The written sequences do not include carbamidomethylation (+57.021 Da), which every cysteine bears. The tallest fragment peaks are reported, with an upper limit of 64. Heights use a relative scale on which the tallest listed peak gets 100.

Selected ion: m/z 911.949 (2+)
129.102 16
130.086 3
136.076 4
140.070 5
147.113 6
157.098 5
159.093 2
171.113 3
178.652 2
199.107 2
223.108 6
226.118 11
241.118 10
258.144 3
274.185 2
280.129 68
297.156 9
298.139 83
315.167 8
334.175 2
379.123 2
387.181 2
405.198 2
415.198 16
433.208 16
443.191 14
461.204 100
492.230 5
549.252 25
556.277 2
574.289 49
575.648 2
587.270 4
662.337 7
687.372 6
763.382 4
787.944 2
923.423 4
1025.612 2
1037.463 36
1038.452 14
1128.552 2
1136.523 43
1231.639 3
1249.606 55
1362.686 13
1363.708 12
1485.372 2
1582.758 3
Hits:
1) [Acetyl]-PTGYILVNCTLGSEEK, probability 99%
Modifications: acetylation on the N-terminus | Molecular formula: C79H127N19O28S | Calculated mass: 1821.8819 Da | Matched intensity: 85% | Species: Nitrososphaera viennensis | Neutral mass: 1821.883 Da
Fragment matches: 129.102: y1-H2O, 130.086: y1-NH3, 136.076: imm(Y), 140.070: b1, 147.113: y1, 171.113: int LG, 223.108: b2-H2O, 241.118: b2, 258.144: y2-H2O, 280.129: b3-H2O, 298.139: b3, 334.175: int GYI, 405.198: y3, 433.208: a4, 443.191: b4-H2O, 461.204: b4, 492.230: y4, 549.252: y5, 556.277: b5-H2O, 574.289: b5, 662.337: y6, 687.372: b6, 763.382: y7, 923.423: y8, 1037.463: y9, 1136.523: y10, 1249.606: y11, 1362.686: y12

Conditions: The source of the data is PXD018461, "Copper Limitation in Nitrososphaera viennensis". The sample material stems from Nitrososphaera viennensis EN76. Experimental condition: strain: EN76; material: cells; treatment: copper limitation (TETA chelator); time: 13 days; extract: TRIzol protein extract. enzyme=trypsin. Measured on Q Exactive Plus. Fragments with a clear isotope pattern were recalculated as singly charged ions.